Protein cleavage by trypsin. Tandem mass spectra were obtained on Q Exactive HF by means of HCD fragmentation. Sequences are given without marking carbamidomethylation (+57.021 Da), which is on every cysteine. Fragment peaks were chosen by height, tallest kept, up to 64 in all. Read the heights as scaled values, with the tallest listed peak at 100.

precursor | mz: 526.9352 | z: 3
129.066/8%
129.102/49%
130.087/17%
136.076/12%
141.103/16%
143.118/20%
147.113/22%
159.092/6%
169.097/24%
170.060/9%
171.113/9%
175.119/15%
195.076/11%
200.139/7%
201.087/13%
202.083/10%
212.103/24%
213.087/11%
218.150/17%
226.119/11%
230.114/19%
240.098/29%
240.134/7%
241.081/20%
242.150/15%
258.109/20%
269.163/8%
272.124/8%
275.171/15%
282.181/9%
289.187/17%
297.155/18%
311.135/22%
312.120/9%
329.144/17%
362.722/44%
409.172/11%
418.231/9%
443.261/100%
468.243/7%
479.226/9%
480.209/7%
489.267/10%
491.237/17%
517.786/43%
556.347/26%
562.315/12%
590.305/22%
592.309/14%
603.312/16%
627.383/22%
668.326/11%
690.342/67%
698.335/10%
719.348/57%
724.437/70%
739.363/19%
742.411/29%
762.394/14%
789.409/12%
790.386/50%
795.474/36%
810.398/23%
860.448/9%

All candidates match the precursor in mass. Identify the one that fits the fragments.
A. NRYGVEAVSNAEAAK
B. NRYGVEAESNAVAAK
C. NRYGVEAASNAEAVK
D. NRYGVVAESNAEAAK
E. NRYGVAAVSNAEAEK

Option: A; peptide: NRYGVEAVSNAEAAK.

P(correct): 99%
Ions assigned: y_1-H2O+ at 129.102 | y_1-NH3+ at 130.087 | imm Y at 136.076 | y_1+ at 147.113 | y_2-H2O+ at 200.139 | y_2+ at 218.150 | internal AEA at 272.124 | y_3+ at 289.187 | y_4+ at 418.231 | y_5+ at 489.267 | b_4+ at 491.237 | b_5+ at 590.305 | y_6+ at 603.312 | y_7+ at 690.342 | b_6+ at 719.348 | a_7+ at 762.394 | y_8+ at 789.409 | b_7+ at 790.386 | y_9+ at 860.448
Looks chimeric with: QEAPALPAGAK [z=2] - b_2+ at 258.109 | y_3+ at 275.171 | b_3+ at 329.144 | y_5+ at 443.261 | y_6+ at 556.347 | y_7+ at 627.383 | y_8+ at 724.437 | y_9+ at 795.474